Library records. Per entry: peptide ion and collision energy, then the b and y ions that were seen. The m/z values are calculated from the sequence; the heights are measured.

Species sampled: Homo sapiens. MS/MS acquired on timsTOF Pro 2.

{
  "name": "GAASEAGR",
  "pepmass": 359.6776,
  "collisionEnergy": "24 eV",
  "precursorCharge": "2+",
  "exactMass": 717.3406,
  "x": [232.140,303.178,432.220,519.252,590.289],
  "height": [63.72,30.76,32.96,100.00,38.45],
  "annotation": ["y2","y3","y4","y5","y6"]
}

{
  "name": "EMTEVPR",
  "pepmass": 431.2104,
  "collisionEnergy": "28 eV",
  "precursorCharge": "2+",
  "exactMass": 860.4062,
  "x": [272.172,362.138,371.240,500.283,601.330,732.371],
  "height": [33.33,27.22,55.08,50.34,100.00,15.65],
  "annotation": ["y2","b3","y3","y4","y5","y6"]
}

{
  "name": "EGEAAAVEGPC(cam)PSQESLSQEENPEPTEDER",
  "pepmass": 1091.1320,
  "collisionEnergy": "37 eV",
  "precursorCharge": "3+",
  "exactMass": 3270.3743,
  "x": [486.717,529.225,543.739,628.294,757.336,972.427,1168.494,1255.526],
  "height": [98.10,88.48,100.00,88.48,46.14,48.07,40.38,19.23],
  "annotation": ["y8^2","b6","y9^2","b7","b8","y8","b12","b13"]
}

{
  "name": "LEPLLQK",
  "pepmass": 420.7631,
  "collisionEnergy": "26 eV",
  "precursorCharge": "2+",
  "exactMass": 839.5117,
  "x": [275.171,340.187,388.255,453.271,501.340,566.355,694.413],
  "height": [73.00,39.99,66.02,100.00,43.99,49.00,24.00],
  "annotation": ["y2","b3","y3","b4","y4","b5","b6"]
}

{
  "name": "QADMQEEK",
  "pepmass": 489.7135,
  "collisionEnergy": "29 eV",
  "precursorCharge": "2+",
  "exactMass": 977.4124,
  "x": [276.155,315.130,405.198,446.170,533.257,574.229,664.297,779.324,832.314,850.361],
  "height": [74.46,75.54,10.64,81.93,79.79,50.00,45.75,100.00,47.88,51.07],
  "annotation": ["y2","b3","y3","b4","y4","b5","y5","y6","b7","y7"]
}